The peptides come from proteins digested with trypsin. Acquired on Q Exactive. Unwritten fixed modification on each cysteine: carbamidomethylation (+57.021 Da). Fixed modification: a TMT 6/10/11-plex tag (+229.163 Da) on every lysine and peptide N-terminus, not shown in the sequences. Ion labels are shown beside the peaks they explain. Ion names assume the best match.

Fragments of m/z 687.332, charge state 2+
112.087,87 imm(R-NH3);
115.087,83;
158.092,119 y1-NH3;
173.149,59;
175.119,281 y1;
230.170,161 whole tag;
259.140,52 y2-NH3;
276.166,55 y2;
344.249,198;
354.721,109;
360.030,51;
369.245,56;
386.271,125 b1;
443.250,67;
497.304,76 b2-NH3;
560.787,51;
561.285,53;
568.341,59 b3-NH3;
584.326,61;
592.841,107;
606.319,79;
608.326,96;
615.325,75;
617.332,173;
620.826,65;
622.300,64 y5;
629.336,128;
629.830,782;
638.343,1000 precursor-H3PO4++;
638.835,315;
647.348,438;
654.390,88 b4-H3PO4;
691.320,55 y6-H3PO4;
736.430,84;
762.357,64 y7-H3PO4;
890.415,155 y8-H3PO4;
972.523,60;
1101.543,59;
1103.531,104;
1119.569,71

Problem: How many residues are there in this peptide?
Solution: Length: 9 residues.

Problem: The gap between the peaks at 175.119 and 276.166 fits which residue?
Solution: The gap equals 101.047 and corresponds to threonine (T), which has a residue mass of 101.048.

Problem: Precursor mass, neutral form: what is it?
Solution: 1372.649 Da [(m/z − 1.00728) × 2].

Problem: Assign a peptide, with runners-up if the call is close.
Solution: RQAS[Phospho]VCSTR, probability 90%; else RQASVCS[Phospho]TR, probability 5%

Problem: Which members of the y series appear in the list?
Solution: y1, y2 and y5.

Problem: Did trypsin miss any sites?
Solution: n = 1; after R1.

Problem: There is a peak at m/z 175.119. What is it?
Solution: The peak at m/z 175.119 is assigned to y1, which represents the last residue (R), charge 1+.

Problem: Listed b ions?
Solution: b1.